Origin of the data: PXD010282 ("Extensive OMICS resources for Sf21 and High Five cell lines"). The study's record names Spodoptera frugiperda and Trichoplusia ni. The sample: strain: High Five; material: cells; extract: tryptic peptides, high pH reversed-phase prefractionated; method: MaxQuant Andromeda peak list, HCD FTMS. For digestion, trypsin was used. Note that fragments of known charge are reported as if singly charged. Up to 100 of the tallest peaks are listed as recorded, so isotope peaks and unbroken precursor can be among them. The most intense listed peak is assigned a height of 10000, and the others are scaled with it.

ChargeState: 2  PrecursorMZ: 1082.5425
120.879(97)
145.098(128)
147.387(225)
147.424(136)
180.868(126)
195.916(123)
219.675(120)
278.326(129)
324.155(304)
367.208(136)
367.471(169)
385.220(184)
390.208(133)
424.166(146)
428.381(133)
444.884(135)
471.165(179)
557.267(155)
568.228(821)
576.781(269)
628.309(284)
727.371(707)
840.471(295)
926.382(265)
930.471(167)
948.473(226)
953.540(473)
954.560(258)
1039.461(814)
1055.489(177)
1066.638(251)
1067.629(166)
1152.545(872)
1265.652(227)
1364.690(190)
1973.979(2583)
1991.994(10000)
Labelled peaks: 385.220 [y(3) +HTK], 628.309 [y(5) +NE], 727.371 [y(6) +V], 840.471 [y(7) +I], 953.540 [y(8) +I], 1066.638 [y(9) +I], 1991.994 [y(17)], 367.208 [y(3)-H2O], 1973.979 [y(17)-H2O], 145.098 [a(2)], 324.155 [PPE internal], 568.228 [PPEED internal]
What it could be:
1) TAPPEEDTQEIIIVNEHTK, 0.90
Calculated mass: 2163.0695 Da
Error: +0.4 ppm
Cleavages seen: 7 of 18
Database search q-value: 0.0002
Observed mass: 2163.070 Da
Residues whose order the peaks leave open: T1-A2, P3-E10, N15-E16, H17-K19